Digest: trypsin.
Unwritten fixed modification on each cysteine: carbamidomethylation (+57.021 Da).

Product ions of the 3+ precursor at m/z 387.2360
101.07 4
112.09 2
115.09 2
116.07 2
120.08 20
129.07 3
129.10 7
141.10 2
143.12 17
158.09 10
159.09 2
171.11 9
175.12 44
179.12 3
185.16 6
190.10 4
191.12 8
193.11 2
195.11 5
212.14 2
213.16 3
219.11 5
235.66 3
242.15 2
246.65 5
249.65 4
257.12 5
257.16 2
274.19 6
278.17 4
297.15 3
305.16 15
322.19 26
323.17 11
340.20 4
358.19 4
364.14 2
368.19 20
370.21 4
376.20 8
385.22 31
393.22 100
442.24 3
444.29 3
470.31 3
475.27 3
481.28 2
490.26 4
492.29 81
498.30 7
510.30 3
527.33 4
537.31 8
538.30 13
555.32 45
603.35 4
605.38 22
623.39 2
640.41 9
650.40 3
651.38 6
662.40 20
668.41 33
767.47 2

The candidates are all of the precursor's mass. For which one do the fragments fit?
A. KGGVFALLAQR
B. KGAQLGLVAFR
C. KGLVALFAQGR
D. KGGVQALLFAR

B, KGAQLGLVAFR.

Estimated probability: 0.99
Annotated peaks: [(175.12, "y1"), (322.19, "y2"), (393.22, "y3"), (492.29, "y4"), (246.65, "y4++"), (605.38, "y5"), (662.40, "y6"), (257.16, "b3"), (385.22, "b4"), (193.11, "b4++"), (498.30, "b5"), (249.65, "b5++"), (555.32, "b6"), (278.17, "b6++"), (668.41, "b7"), (158.09, "y1-NH3"), (305.16, "y2-NH3"), (376.20, "y3-NH3"), (475.27, "y4-NH3"), (120.08, "b3-H2O++"), (368.19, "b4-NH3"), (481.28, "b5-NH3"), (537.31, "b6-H2O"), (538.30, "b6-NH3"), (650.40, "b7-H2O"), (651.38, "b7-NH3"), (470.31, "a5"), (527.33, "a6"), (640.41, "a7"), (129.07, "int GA"), (143.12, "int LG-CO"), (171.11, "int LG"), (185.16, "int LV-CO"), (191.12, "int AF-CO"), (213.16, "int LV"), (219.11, "int AF"), (242.15, "int QL"), (257.12, "int GAQ"), (370.21, "int GAQL"), (101.07, "immonium Q"), (112.09, "immonium R-NH3")]